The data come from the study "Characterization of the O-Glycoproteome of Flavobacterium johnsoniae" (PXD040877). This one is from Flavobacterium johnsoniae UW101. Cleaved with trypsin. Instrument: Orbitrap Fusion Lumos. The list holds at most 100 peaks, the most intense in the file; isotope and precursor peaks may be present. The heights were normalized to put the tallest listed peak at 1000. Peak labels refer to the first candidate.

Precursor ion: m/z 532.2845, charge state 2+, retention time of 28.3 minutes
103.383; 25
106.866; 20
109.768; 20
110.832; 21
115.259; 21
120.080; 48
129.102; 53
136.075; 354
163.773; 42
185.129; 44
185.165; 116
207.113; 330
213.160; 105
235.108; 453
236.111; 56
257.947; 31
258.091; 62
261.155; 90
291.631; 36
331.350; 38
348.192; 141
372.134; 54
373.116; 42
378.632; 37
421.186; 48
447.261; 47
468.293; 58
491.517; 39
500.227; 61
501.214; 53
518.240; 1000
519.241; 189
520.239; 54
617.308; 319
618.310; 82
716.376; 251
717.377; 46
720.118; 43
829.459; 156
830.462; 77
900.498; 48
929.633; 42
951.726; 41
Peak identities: 129.10: y1-H2O | 136.08: Y immonium | 185.13: internal-AI | 185.17: internal-IV-CO | 207.11: a2 | 213.16: internal-IV | 235.11: b2 | 236.11: b2 iso1 | 258.09: internal-PC(+57.02) | 261.16: y2 | 348.19: b3 | 372.13: internal-PC(+57.02)N | 421.19: y3 | 447.26: b4 | 500.23: y4-H2O | 501.21: y4-NH3 | 518.24: y4 | 519.24: y4 iso1 | 617.31: y5 | 618.31: y5 iso1 | 716.38: y6 | 717.38: y6 iso1 | 829.46: y7 | 830.46: y7 iso1 | 900.50: y8
ID: YAIVVPC(+57.02)NK, 0.99
Molecular formula: C48H78N12O13S
Error: +1.2 ppm
Backbone bonds with an ion: 7 of 8
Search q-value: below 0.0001
Organism: Flavobacterium johnsoniae
Observed mass: 1062.554 Da